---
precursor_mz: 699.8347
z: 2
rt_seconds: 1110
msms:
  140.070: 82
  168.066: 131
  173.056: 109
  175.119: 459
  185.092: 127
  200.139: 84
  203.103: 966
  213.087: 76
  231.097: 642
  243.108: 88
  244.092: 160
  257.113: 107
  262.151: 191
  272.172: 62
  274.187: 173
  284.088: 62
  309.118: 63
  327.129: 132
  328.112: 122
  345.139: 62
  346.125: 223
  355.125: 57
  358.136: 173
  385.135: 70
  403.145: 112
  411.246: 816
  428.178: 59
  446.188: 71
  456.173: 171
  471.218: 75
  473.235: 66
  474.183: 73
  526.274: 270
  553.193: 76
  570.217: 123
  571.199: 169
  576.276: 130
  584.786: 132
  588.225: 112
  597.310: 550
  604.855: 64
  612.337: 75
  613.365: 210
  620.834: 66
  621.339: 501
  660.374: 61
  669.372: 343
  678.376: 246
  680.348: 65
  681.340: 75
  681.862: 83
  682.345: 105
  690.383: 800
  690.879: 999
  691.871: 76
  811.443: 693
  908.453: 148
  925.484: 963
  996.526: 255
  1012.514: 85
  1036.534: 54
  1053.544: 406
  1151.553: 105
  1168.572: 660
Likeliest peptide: TEDGANITADHVR
Probability correct: 0.99
Mods: none
Elemental formula: C56H91N19O23
Calculated mass: 1397.6535 Da
Error: +0.9 ppm
Explained intensity: 64%
Taxon: Frankia alni
Neutral mass: 1397.655 Da
Order taken from the database: T1-E2, I7-T8
Labelled peaks:
* 173.056 = DG internal
* 175.119 = y(1)
* 203.103 = a(2)
* 213.087 = b(2)-H2O
* 231.097 = b(2)
* 243.108 = GAN internal
* 244.092 = DGA internal
* 274.187 = y(2)
* 328.112 = b(3)-H2O
* 346.125 = b(3)
* 358.136 = DGAN internal
* 385.135 = b(4)-H2O
* 403.145 = b(4)
* 411.246 = y(3)
* 446.188 = a(5)
* 456.173 = b(5)-H2O
* 474.183 = b(5)
* 526.274 = y(4)
* 570.217 = b(6)-H2O
* 571.199 = b(6)-NH3
* 576.276 = y(11)-NH3(2+)
* 584.786 = y(11)(2+)
* 588.225 = b(6)
* 597.310 = y(5)
* 680.348 = y(6)-H2O
* 811.443 = y(7)
* 908.453 = y(8)-NH3
* 925.484 = y(8)
* 996.526 = y(9)
* 1053.544 = y(10)
* 1151.553 = y(11)-NH3
* 1168.572 = y(11)

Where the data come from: This sample is of Frankia alni ACN14a origin. Conditions of this sample: strain: ACN14a. The proteins underwent trypsin digestion. The peptides were measured on Q Exactive.